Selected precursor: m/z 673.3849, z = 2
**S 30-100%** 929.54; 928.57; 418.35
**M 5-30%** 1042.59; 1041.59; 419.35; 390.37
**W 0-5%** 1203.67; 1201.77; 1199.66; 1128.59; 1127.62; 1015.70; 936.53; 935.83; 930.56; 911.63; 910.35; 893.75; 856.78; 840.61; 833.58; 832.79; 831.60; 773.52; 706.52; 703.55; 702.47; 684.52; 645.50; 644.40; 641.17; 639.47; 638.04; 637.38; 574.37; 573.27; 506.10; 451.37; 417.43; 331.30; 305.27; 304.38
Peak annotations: y3 = 331.30, y5 = 573.27, y6 = 702.47, y8 = 928.57, b1 = 418.35, b4 = 773.52, b6 = 1015.70, a1 = 390.37, b1 isotope = 419.35, y5 isotope = 574.37, y6 isotope = 703.55, y8 isotope = 929.54
Possible peptides:
1) (+304.21)-IPEELEGVR | 98%
Formula: C52[13C]7H100N15[15N]O19 | Calculated monoisotopic mass: 1344.7556 Da | Precursor mass error: -0.3 ppm | Backbone bonds with an ion: 4 of 8 | Protein: Phosphatidylinositol 4-kinase alpha (Pi4ka, O08662) | Location: 213-221 | Order not fixed by the main ion series: P2-E3, L5-E6, G7-R9

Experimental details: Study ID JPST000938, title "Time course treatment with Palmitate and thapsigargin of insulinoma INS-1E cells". Organism(s): Rattus rattus. Experimental condition: material: INS-1E insulinoma cells; strain: INS-1E. Digestion protease: trypsin. MS/MS on LTQ Orbitrap Velos, fragmentation by CID. Fragments were measured at unit resolution, so match them within 0.5 m/z.